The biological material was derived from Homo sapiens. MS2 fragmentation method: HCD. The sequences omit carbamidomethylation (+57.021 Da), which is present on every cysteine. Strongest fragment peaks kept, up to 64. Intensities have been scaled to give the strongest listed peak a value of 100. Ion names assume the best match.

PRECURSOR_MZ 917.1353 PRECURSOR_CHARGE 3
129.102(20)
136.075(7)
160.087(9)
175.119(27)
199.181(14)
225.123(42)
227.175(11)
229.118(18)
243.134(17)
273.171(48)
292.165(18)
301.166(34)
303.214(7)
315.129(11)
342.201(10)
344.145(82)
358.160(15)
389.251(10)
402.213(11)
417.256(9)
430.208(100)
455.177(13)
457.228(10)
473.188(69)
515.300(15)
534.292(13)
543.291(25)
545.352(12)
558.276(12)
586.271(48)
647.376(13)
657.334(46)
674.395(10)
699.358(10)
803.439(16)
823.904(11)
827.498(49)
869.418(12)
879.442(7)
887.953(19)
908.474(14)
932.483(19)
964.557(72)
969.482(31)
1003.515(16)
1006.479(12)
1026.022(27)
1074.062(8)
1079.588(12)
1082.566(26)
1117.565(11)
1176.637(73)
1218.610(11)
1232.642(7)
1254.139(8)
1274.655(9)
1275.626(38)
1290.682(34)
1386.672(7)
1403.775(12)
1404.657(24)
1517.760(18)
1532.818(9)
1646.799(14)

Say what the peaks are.
175.119 (y1 +R); 303.214 (y2 +K); 417.256 (y3 +N); 545.352 (y4 +K); 674.395 (y5 +E); 803.439 (y6 +E); 932.483 (y7 +E); 1003.515 (y8 +A); 1117.565 (y9 +N); 1218.610 (y10 +T); 1275.626 (y11 +G); 1404.657 (y12 +E); 1517.760 (y13 +L); 1646.799 (y14 +E); 823.904 (y14++); 887.953 (y15++ +K); 969.482 (y16++ +Y); 1026.022 (y17++ +I); 1082.566 (y18++ +I); 1254.139 (y21++ +DDI); 243.134 (b2 +[Acetyl]-SL); 358.160 (b3 +D); 473.188 (b4 +D); 586.271 (b5 +I); 699.358 (b6 +I); 1232.642 (b10); 1386.672 (y12-H2O); 879.442 (y15-NH3++); 1074.062 (y18-NH3++); 225.123 (b2-H2O); 455.177 (b4-H2O); 543.291 (b9-H2O++); 558.276 (a5); 199.181 (int II-CO); 227.175 (int II); 229.118 (int LD); 292.165 (int YK); 315.129 (int NAE); 342.201 (int DII); 344.145 (int LDD); 457.228 (int LDDI); 534.292 (int IYKE); 136.075 (immonium Y)

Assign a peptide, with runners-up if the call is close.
{"[Acetyl]-SLDDIIIYKELEGTNAEEEKNKR": "99%"}

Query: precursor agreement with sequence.
Since the calculated m/z is 917.1345, the error works out to +0.8 ppm.

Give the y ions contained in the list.
y1, y2, y3, y4, y5, y6, y7, y8, y9, y10, y11, y12, y13, y14, y15, y16, y17, y18 and y21.

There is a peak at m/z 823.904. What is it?
m/z 823.904 = y14++; the last 14 residues (ELEGTNAEEEKNKR), charge 2+.